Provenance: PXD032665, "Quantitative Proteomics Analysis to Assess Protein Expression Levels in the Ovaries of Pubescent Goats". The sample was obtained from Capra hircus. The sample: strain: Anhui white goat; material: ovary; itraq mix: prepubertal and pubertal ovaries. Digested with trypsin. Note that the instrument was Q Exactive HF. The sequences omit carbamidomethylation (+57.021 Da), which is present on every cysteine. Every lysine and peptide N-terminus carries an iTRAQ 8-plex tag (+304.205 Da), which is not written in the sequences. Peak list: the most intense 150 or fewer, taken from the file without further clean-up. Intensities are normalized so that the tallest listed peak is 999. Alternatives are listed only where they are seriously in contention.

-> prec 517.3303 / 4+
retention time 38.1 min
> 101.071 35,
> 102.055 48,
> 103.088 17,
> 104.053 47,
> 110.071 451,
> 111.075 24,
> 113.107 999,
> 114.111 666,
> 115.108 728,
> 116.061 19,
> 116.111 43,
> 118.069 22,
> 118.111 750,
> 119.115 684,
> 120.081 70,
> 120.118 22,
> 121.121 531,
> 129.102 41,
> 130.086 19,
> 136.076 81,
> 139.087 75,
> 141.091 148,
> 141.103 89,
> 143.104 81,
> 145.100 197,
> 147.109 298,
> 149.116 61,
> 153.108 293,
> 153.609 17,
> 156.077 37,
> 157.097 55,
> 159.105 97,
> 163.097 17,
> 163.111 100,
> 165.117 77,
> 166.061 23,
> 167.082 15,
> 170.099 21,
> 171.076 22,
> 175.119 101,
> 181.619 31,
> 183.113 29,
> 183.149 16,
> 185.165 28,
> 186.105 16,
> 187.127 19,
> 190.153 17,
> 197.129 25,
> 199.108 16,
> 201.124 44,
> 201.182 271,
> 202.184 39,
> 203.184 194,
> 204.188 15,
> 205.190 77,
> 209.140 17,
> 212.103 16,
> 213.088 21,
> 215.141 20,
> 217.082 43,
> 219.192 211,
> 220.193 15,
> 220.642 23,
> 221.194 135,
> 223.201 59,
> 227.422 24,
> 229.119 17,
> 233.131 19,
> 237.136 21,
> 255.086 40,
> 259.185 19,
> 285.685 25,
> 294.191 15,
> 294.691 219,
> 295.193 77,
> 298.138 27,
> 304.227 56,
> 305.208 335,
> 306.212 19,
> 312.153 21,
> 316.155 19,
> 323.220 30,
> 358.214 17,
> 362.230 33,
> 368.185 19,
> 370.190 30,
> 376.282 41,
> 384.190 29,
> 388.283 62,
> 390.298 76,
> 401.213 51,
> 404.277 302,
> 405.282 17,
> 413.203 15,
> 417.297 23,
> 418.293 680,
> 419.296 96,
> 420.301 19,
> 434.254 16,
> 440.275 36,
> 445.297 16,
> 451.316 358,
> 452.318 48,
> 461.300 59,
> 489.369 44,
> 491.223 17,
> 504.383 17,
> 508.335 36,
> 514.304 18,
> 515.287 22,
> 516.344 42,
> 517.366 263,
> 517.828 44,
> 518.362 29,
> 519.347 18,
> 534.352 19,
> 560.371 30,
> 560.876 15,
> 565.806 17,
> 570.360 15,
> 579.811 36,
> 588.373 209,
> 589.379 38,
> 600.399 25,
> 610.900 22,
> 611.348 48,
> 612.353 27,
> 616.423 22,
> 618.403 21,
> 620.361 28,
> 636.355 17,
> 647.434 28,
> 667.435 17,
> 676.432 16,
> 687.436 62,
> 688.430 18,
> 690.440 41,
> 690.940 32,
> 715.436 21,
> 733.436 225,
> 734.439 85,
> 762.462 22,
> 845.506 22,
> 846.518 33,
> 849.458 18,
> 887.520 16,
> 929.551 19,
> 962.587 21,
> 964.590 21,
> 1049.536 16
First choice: LVTDLTKVHK
Match probability: 50%
Close rivals: IVTDLTKVHK - 50%
Measured neutral mass: 2065.292 Da
Ion assignments, taking the likeliest candidate: y1 at 451.316, y2 at 588.373, y2^2+ at 294.691, y3 at 687.436, y4^2+ at 560.371, y5^2+ at 610.900, y6^2+ at 667.435, y6^3+ at 445.297, b1 at 418.293, b3 at 618.403, b4 at 733.436, b5 at 846.518, b7^2+ at 690.440, y2-H2O at 570.360, b3-H2O at 600.399, b4-H2O at 715.436, b6-H2O at 929.551, a1 at 390.298, a2 at 489.369, int LTK at 647.434, int DLTK at 762.462, Imm-H at 110.071, intact tag at 305.208, reporter at 113.107, reporter at 114.111, reporter at 115.108, reporter at 116.111, reporter at 118.111, reporter at 119.115, reporter at 120.118, reporter at 121.121, Imm-H isotope at 111.075, y2^2+ isotope at 295.193, intact tag isotope at 306.212, b1 isotope at 419.296, b1 2nd isotope at 420.301, y1 isotope at 452.318, y4^2+ isotope at 560.876, y2 isotope at 589.379, b7^2+ isotope at 690.940, b4 isotope at 734.439